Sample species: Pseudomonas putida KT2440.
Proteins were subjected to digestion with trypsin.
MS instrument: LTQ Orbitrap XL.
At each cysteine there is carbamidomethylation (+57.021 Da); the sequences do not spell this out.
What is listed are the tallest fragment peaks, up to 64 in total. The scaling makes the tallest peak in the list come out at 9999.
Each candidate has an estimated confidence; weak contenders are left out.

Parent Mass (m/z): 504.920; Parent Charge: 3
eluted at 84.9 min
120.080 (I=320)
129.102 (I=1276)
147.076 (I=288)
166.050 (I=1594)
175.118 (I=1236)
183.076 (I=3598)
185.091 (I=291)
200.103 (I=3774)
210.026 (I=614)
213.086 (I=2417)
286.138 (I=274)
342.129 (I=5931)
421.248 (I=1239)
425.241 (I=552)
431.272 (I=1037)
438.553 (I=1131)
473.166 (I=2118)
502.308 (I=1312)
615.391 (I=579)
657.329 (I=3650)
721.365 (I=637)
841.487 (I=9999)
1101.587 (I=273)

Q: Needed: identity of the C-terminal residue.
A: R, that is, arginine.

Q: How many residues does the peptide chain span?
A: 14 residues in total.

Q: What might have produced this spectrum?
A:
- AQPDEMPELAAGKR (confident, 99%)

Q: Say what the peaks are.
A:
175.118 y1
183.076 b2-NH3
185.091 int(PD-CO)
200.103 b2
213.086 int(PD)
342.129 int(PDE)
421.248 y8++
431.272 y4
438.553 y12+++
473.166 int(PDEM)
502.308 y5
615.391 y6
657.329 y12++
721.365 y13++
841.487 y8